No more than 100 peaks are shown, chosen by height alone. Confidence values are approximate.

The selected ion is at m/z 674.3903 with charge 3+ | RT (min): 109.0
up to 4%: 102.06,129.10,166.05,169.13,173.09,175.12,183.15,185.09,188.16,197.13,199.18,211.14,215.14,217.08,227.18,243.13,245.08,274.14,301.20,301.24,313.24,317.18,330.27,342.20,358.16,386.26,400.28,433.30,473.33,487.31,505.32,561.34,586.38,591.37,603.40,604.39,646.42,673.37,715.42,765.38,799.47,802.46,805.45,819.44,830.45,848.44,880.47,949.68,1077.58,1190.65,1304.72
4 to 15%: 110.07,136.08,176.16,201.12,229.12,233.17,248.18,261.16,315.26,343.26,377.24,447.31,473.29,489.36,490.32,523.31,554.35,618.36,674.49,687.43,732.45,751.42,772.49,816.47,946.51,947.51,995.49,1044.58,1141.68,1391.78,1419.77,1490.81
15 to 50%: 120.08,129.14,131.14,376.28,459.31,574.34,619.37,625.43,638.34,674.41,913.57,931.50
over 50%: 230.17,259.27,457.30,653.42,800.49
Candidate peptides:
* [TMT6plex]-LNPVFLLDEIDK[TMT6plex]M[Oxidation]: 90%
Calculated mass: 2020.1320 Da | Backbone bonds with an ion: 12 of 12 | Measured neutral mass: 2020.149 Da
Marked peaks: immonium E (102.06) | immonium F (120.08) | reporter (129.14) | reporter (131.14) | y1 (166.05) | whole tag (230.17) | a1 (315.26) | int(LLD) (342.20) | b1 (343.26) | int(LDE) (358.16) | b2 (457.30) | y2-CH4SO (459.31) | y2 (523.31) | b3 (554.35) | y3-CH4SO (574.34) | int(IDK[TMT6plex]) (586.38) | a4 (625.43) | y3 (638.34) | b4 (653.42) | y4-CH4SO (687.43) | int(EIDK[TMT6plex]) (715.42) | y4 (751.42) | a5 (772.49) | b5 (800.49) | y5-CH4SO (816.47) | y5 (880.47) | b6 (913.57) | y6-CH4SO (931.50) | y6 (995.49) | y7-CH4SO (1044.58) | b8 (1141.68)

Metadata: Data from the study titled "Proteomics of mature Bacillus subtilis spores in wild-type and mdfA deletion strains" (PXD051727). Species sampled: Bacillus subtilis PY79. Sample details: strain: PY79; material: mature spores; extract: high pH reversed-phase peptide fraction; fraction: 5. Digestion was done with trypsin. Data were collected on Orbitrap Fusion.